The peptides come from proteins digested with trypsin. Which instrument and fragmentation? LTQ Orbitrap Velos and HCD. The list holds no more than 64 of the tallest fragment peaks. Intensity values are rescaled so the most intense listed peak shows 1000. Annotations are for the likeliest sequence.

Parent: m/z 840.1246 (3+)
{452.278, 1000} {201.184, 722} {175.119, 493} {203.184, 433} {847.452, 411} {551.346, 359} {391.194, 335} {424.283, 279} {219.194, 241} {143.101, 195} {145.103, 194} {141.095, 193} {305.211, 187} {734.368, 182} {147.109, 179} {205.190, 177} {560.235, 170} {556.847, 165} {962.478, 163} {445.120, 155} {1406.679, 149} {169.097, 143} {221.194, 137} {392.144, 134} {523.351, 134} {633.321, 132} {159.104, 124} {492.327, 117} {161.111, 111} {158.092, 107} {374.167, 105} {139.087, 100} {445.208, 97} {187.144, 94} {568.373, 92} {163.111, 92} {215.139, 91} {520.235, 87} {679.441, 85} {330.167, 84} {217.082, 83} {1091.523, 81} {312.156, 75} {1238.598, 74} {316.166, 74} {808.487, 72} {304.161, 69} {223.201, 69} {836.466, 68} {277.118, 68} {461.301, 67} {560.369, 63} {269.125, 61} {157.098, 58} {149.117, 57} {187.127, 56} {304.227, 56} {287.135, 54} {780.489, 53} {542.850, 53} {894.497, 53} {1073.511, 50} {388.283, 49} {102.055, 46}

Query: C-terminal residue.
R, arginine.

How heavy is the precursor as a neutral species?
M = (m/z − 1.00728) × 3 = 2517.352 Da.

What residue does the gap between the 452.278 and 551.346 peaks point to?
Taking the difference yields 99.068, in agreement with valine (V), residue mass 99.068.

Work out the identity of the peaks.
y1 = 175.119, y2 = 304.161, y3 = 391.194, y4 = 520.235, y5 = 633.321, y6 = 734.368, y7 = 847.452, y8 = 962.478, y9 = 1091.523, y10 = 1238.598, y12 = 1406.679, b1 = 452.278, b2 = 551.346, b3^2 = 492.327, b4^2 = 556.847, b9^2 = 836.466, y1-NH3 = 158.092, y2-NH3 = 287.135, y3-NH3 = 374.167, y9-H2O = 1073.511, a1 = 424.283, a2 = 523.351, internal PA = 169.097, internal IT-CO = 187.144, internal IT = 215.139, internal ES = 217.082, internal FE = 277.118, internal DIT-H2O = 312.156, internal PAF = 316.166, internal DIT = 330.167, internal FED = 392.144, internal EPAF = 445.208, internal PAFED = 560.235, imm(E) = 102.055, whole tag = 305.211

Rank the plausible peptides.
(itraq8)-FVK(itraq8)EPAFEDITLESER, probability 99%

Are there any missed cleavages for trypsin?
1 in total, after K3.

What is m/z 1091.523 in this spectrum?
The peak at m/z 1091.523 is assigned to y9, which represents the last 9 residues (EDITLESER), charge 1+.